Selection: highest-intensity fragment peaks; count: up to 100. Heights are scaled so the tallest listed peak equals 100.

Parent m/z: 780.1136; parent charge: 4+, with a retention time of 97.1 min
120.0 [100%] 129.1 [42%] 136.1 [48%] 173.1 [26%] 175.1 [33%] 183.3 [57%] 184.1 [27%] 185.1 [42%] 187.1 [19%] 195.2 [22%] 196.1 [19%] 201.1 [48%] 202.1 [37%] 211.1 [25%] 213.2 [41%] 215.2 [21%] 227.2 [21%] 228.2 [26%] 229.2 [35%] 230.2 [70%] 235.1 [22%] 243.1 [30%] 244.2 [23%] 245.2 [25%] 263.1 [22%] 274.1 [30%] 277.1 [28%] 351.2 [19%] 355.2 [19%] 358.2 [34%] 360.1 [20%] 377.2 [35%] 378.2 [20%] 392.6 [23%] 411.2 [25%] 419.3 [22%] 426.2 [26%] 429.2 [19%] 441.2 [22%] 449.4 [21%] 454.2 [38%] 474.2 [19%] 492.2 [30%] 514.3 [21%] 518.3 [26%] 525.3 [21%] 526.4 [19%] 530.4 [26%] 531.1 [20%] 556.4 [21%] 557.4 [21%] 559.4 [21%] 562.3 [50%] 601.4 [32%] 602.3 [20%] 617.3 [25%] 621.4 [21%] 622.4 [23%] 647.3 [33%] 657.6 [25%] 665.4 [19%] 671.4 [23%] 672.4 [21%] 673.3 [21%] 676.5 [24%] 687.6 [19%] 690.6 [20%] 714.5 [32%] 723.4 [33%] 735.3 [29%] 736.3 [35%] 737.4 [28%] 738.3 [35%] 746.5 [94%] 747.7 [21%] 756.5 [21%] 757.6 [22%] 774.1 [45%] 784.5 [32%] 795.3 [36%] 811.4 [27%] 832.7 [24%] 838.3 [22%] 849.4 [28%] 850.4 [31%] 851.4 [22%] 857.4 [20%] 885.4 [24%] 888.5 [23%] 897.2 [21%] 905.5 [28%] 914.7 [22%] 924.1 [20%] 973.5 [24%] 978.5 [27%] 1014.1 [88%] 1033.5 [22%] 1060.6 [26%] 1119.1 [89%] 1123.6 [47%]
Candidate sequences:
* NDFDLEM[+15.9949]PIAEW[+31.9898]LDKEPELHEETLR, more likely than not, 80%
Measured neutral mass: 3116.425 Da
Ions assigned: 120.0: imm. F, 175.1: y1, 195.2: y3^2, 230.2: b2, 360.1: b3-17, 377.2: b3, 449.4: y7^2, 492.2: b4, 518.3: y4, 562.3: y9^2, 647.3: y5, 746.5: b12-18^2 or y18^3, 784.5: y6, 978.5: y15^2 or b8, 1014.1: y16^2, 1119.1: y18^2, 1123.6: y9

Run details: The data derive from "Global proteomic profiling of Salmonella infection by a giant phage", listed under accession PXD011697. The sample derives from Salmonella phage SPN3US. Experimental condition: material: cells; medium: M9CA medium with glucose. The protease here was trypsin. Instrument: Orbitrap Fusion Lumos. Expect fragment mass errors of up to 0.5 m/z.